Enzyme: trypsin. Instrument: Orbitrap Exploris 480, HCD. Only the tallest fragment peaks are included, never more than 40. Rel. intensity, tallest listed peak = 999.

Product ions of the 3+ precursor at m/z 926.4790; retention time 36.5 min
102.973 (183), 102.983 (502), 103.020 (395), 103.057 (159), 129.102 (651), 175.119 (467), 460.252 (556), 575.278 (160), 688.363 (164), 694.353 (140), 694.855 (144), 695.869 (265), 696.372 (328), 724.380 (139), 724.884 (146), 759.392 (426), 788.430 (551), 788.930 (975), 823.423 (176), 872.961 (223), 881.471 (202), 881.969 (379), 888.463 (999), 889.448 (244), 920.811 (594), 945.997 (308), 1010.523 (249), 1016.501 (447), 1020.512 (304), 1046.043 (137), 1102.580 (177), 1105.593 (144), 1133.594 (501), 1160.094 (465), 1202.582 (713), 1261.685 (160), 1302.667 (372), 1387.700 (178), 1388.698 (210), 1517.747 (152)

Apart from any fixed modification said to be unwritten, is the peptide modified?
No.

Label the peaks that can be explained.
175.12 (y1), 460.25 (y4), 575.28 (y5), 688.36 (y6), 694.35 (y12^2), 694.86 (y12^2 isotope), 695.87 (b12^2), 696.37 (b12^2 isotope), 724.38 (b13^2), 724.88 (b13^2 isotope), 788.43 (b14^2), 788.93 (b14^2 isotope), 872.96 (b15-NH3^2), 881.47 (b15^2), 881.97 (b15^2 isotope), 920.81 (precursor-NH3^3), 1016.50 (y9), 1020.51 (b9), 1133.59 (b10), 1202.58 (y10), 1261.69 (b11), 1387.70 (y12), 1388.70 (y12 isotope)

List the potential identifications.
DYQRTALTAIKEGKWQEALDAVDR
Estimated probability: 0.99
Lower-ranked matches: none found

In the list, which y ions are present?
y1, y4, y5, y6, y9, y10 and y12.